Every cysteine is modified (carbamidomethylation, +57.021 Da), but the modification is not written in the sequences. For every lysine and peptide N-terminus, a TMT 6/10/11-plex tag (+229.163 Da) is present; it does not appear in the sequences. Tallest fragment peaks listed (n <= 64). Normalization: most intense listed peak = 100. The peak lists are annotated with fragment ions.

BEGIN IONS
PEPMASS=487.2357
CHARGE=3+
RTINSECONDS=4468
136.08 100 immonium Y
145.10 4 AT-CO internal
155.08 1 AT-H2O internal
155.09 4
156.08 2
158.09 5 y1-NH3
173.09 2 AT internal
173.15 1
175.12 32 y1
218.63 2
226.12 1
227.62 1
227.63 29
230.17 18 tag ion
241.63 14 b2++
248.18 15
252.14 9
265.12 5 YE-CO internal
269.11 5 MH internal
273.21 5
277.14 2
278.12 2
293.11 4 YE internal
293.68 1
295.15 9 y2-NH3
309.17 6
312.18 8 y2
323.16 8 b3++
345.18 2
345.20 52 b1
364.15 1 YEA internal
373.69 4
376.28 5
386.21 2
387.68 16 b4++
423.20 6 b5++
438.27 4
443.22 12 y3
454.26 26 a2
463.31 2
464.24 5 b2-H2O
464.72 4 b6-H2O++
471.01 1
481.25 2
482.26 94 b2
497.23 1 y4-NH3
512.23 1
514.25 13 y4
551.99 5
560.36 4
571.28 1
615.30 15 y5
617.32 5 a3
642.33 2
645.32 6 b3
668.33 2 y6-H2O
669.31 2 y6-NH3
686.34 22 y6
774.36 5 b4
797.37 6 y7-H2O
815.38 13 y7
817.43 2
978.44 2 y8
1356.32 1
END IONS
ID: DHYEATAMHR
ID confidence: almost certain, 99%
PTMs: only the fixed ones
Formula: C59[13C]4H95N18[15N]O19S
Matched intensity: 82%
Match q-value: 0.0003
Measured neutral mass: 1458.685 Da
Order taken from the database: none

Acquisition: Derived from Homo sapiens. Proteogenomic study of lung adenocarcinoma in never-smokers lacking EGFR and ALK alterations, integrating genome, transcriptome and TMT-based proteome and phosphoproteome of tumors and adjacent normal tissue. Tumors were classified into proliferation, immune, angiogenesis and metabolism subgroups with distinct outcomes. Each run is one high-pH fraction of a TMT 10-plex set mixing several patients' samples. Sample details: material: lung tissue; clinical group: never-smoker lung adenocarcinoma without EGFR or ALK alteration; extract: tryptic peptides, high-pH reversed-phase fraction, global proteome; fraction: 11. The proteins underwent trypsin digestion. Fragment spectra were generated by HCD and measured on Q Exactive.